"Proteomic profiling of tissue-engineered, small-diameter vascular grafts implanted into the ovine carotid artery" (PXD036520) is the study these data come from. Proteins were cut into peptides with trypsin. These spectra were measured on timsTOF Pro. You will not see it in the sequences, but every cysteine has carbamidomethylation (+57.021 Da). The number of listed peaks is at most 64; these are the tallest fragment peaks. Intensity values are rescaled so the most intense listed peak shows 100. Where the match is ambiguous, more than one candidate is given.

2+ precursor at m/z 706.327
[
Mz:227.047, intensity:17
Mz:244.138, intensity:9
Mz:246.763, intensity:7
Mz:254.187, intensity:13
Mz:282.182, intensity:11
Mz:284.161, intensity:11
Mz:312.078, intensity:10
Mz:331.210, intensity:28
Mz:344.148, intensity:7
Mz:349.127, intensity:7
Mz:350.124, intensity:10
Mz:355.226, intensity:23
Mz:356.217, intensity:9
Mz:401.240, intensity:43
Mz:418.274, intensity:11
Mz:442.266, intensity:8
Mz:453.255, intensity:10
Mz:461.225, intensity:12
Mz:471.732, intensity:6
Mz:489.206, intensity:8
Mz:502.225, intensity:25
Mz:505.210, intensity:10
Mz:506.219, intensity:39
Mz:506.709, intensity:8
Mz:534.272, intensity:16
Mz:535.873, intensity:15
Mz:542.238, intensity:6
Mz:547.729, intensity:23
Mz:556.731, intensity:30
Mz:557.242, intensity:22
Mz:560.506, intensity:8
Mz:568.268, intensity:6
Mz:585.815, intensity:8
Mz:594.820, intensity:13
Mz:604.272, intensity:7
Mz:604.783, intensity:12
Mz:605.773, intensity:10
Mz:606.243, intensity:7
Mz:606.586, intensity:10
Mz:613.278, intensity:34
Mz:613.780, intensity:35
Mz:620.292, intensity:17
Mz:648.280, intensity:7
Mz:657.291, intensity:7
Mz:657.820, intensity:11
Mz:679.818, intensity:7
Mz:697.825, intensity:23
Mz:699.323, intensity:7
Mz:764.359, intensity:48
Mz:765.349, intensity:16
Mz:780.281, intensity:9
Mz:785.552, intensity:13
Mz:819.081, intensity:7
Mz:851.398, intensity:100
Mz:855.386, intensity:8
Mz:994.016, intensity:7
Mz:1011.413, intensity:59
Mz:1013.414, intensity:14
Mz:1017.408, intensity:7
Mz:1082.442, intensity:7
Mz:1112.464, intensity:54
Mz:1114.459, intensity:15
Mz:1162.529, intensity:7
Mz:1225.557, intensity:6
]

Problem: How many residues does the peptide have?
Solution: The peptide is 14 residues long.

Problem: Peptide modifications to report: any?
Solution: Yes, it bears deamidation on N11.

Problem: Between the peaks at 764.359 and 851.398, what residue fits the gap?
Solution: Subtraction gives 87.039, which matches the residue mass of serine (S) (87.032).

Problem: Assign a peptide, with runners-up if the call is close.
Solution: VSITCSGSSSN[Deamidated]VGR - 98%

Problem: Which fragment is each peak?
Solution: 331.210 -> y(3), 620.292 -> y(6), 764.359 -> y(8), 851.398 -> y(9), 1011.413 -> y(10), 506.219 -> y(10)^2, 1112.464 -> y(11), 556.731 -> y(11)^2, 1225.557 -> y(12), 613.278 -> y(12)^2, 401.240 -> b(4), 547.729 -> y(11)-H2O^2, 604.272 -> y(12)-H2O^2, 648.280 -> y(13)-NH3^2, 282.182 -> b(3)-H2O, 697.825 -> precursor-NH3^2, 613.780 -> y(12)^2 13C

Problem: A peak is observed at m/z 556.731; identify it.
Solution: Peak at m/z 556.731, assigned y(11)^2: the last 11 residues (TCSGSSSNVGR), charge 2+.

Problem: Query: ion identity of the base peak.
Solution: The annotation at m/z 851.398 is y(9), which stands for the last 9 residues (SGSSSNVGR), charge 1+.

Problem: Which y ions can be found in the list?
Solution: y3, y6, y8, y9, y10, y11 and y12.

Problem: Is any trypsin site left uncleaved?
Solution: Missed sites: 0.